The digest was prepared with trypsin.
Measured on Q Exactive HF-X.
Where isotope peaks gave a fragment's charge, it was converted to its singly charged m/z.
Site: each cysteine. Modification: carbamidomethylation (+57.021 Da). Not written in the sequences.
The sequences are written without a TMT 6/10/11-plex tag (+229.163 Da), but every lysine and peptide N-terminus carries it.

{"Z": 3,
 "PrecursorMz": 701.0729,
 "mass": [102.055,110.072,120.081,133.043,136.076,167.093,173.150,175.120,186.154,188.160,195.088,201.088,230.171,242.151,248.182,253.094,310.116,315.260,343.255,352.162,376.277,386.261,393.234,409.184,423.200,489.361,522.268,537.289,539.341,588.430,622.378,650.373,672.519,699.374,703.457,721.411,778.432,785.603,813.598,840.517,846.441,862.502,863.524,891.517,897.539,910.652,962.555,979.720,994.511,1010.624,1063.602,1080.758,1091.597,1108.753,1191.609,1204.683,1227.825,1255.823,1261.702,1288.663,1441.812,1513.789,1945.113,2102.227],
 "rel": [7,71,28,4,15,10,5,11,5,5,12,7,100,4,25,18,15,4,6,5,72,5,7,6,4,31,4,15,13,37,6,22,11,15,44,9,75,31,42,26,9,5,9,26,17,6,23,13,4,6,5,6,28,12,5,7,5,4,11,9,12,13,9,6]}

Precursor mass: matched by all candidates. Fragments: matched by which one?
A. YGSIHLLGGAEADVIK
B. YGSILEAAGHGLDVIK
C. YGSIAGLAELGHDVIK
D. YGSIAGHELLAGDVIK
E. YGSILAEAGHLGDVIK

Option C: YGSIAGLAELGHDVIK. Matches (b and y ions) = 8 for A, 10 for B, 18 for C, 10 for D and 10 for E.

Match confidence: 0.99
Labelled peaks: 376.277 = y1, 489.361 = y2, 588.430 = y3, 703.457 = y4, 840.517 = y5, 897.539 = y6, 1010.624 = y7, 393.234 = b1, 537.289 = b3, 650.373 = b4, 721.411 = b5, 778.432 = b6, 891.517 = b7, 962.555 = b8, 1091.597 = b9, 1204.683 = b10, 1261.702 = b11, 1513.789 = b13, 622.378 = a4, 863.524 = a7, 1063.602 = a9, 167.093 = int. GH-CO, 195.088 = int. GH, 201.088 = int. AE, 242.151 = int. IAG, 253.094 = int. HD, 310.116 = int. GHD, 352.162 = int. HDV, 409.184 = int. GHDV, 423.200 = int. LGHD, 102.055 = imm E, 110.072 = imm H, 136.076 = imm Y, 230.171 = cleaved tag